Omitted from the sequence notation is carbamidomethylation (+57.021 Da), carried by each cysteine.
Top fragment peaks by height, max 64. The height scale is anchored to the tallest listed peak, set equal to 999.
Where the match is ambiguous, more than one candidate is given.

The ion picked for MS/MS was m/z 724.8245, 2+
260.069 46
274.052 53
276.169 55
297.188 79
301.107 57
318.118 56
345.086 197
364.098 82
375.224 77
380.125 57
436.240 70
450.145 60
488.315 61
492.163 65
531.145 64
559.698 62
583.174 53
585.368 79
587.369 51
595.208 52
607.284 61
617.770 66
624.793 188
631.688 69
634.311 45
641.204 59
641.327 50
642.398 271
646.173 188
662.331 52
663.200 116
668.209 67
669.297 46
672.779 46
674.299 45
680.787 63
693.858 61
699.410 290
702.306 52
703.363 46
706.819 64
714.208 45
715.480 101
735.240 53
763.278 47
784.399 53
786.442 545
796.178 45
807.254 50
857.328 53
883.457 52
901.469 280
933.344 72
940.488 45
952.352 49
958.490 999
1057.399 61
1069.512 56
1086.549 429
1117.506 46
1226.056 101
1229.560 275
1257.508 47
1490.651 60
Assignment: DSCQGDSGGPLVTR
Estimated confidence: secure
Modified residues: only the fixed ones
Formula: C56H93N19O24S
Precursor mass error: -1.2 ppm
Matched intensity: 55%
Cleavages seen: 8 of 13
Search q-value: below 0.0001
Peak labels: {"345.086": "b3-H2O", "488.315": "y4", "531.145": "b5-NH3", "585.368": "y5", "646.173": "b6-NH3", "663.200": "b6", "699.410": "y7", "786.442": "y8", "807.254": "b8", "883.457": "y9-H2O", "901.469": "y9", "940.488": "y10-H2O", "958.490": "y10", "1069.512": "y11-NH3", "1086.549": "y11", "1229.560": "y12-NH3", "1257.508": "b13-NH3"}

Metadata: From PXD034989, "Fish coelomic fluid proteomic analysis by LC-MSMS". Digestion: trypsin. Spectra from timsTOF Pro.